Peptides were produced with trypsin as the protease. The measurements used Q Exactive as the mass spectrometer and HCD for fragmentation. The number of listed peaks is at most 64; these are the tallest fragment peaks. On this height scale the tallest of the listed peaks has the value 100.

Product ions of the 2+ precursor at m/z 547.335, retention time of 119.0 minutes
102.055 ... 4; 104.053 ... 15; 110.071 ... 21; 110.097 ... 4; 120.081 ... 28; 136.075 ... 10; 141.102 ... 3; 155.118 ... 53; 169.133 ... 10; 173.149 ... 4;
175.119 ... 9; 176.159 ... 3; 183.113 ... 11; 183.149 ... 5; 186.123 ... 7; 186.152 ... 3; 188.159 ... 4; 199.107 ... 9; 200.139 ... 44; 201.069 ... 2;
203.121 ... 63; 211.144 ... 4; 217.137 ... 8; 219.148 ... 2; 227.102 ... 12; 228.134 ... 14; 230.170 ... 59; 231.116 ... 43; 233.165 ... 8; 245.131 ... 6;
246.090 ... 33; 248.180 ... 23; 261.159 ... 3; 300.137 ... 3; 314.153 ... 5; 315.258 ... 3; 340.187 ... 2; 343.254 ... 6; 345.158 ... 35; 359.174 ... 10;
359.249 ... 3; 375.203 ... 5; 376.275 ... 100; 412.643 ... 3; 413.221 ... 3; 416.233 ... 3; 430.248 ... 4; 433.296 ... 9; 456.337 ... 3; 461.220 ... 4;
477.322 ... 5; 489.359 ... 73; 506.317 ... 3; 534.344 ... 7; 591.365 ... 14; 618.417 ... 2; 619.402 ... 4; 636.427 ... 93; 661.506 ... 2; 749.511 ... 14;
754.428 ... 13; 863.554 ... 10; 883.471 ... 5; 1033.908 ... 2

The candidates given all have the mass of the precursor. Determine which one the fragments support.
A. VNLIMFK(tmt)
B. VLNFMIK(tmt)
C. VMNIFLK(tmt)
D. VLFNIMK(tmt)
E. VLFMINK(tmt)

C, namely VMNIFLK(tmt). b and y ions that find a matching peak: 1 for A, 2 for B, 7 for C, 1 for D and 1 for E.

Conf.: 0.98
Assignments:
- y1, 376.275
- y3, 636.427
- y2, 489.359
- a2, 203.121
- tag ion, 230.170
- internal-NI-28, 200.139
- b2, 231.116
- b3, 345.158
- internal-MN, 246.090
- immonium F, 120.081
- immonium M, 104.053
- y4, 749.511
- internal-NI, 228.134
- internal-MNI, 359.174
- y5, 863.554
- internal-IF-28, 233.165
- internal-NIF, 375.203
- y3-17, 619.402
- internal-IF, 261.159
- y1-17, 359.249
- y3-18, 618.417